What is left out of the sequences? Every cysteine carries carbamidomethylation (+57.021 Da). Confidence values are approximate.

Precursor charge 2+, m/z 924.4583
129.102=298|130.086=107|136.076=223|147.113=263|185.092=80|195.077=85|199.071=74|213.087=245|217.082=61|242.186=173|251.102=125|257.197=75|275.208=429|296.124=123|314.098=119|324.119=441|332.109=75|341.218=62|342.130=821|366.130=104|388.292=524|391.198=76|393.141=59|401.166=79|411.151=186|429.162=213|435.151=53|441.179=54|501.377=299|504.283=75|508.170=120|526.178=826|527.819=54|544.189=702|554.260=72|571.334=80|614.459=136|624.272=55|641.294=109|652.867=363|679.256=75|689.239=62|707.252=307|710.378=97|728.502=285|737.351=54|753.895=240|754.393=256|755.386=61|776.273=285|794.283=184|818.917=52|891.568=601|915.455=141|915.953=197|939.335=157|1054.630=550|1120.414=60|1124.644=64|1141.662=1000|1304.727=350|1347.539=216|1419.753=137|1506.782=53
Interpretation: [Gln->pyro-Glu]-QTESDYSYYNLILKK
Reliability: 99%
Mass error: +1.7 ppm; Bond coverage: 13 of 14; Measured neutral mass: 1846.902 Da
Peak annotations:
1141.662	y9
526.178	b5-H2O
342.130	b3
544.189	b5
891.568	y7
1054.630	y8
388.292	y3
324.119	b3-H2O
275.208	y2
652.867	y10 2+
1304.727	y10
707.252	b6
501.377	y4
129.102	y1-H2O
728.502	y6
776.273	b7-H2O
147.113	y1
754.393	y12 2+ 13C
213.087	b2
753.895	y12 2+
136.076	imm. Y
1347.539	b11
429.162	b4
915.953	precursor-NH3 2+
411.151	b4-H2O
794.283	b7
242.186	internal LK
939.335	b8-H2O
915.455	precursor-H2O 2+
1419.753	y11
614.459	y5
251.102	internal YS
314.098	internal ESD-H2O
130.086	y1-NH3
366.130	internal SDY
710.378	y11 2+
195.077	b2-H2O
185.092	a2
571.334	y9 2+
401.166	a4
391.198	internal YNL
504.283	internal YNLI
257.197	y2-H2O
679.256	a6
332.109	internal ESD
199.071	internal ES-H2O
554.260	internal YYNL
1124.644	y9-NH3
341.218	internal NLI
689.239	b6-H2O
217.082	internal ES
1120.414	b9
527.819	y8 2+
441.179	internal YYN
1506.782	y12

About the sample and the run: The sample was sourced from Homo sapiens. Proteolytic enzyme: trypsin. Spectra were acquired by HCD fragmentation.